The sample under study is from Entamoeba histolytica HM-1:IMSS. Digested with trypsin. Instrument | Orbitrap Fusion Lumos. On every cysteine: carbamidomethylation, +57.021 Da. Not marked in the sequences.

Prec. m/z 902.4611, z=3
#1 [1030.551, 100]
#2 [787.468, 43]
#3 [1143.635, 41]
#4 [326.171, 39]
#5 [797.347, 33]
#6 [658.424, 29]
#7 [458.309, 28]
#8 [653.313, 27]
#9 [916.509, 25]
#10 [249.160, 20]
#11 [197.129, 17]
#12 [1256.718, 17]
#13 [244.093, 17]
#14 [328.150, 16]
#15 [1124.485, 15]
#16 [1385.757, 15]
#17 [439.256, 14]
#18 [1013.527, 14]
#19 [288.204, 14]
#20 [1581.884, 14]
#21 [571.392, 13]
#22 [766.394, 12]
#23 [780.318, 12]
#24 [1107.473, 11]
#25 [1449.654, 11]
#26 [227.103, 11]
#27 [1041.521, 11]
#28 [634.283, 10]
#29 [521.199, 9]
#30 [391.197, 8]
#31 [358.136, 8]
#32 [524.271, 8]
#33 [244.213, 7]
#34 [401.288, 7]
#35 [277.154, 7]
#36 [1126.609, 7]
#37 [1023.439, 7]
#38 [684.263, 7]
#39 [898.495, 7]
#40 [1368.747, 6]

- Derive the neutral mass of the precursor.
  The neutral mass is 2704.361 Da, from (m/z − 1.00728) × 3.

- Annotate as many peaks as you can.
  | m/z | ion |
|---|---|
| 288.204 | y2 |
| 401.288 | y3 |
| 458.309 | y4 |
| 571.392 | y5 |
| 658.424 | y6 |
| 787.468 | y7 |
| 916.509 | y8 |
| 1030.551 | y9 |
| 1143.635 | y10 |
| 1256.718 | y11 |
| 1385.757 | y12 |
| 1581.884 | y14 |
| 277.154 | b2 |
| 391.197 | b3 |
| 634.283 | b5 |
| 797.347 | b6 |
| 1023.439 | b8 |
| 1124.485 | b9 |
| 1449.654 | b12 |
| 898.495 | y8-18 |
| 1013.527 | y9-17 |
| 1126.609 | y10-17 |
| 1368.747 | y12-17 |
| 780.318 | b6-17 |
| 249.160 | a2 |
| 197.129 | PV internal |
| 227.103 | PE internal |
| 244.093 | NE internal |
| 326.171 | PVE internal |
| 328.150 | PET internal |
| 358.136 | NEN internal |
| 439.256 | PVEL internal |
| 521.199 | NENY internal |
| 524.271 | PETPV internal |
| 653.313 | PETPVE internal |

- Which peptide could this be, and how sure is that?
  {"YINENYPETPVELINEESLGILR": "firm, 99%"}

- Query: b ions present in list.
  b2, b3, b5, b6, b8, b9 and b12.

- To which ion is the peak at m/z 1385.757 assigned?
  Peak at m/z 1385.757, assigned y12: the last 12 residues (ELINEESLGILR), charge 1+.

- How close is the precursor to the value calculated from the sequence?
  theoretical_mz=902.4605; error=+0.7 ppm.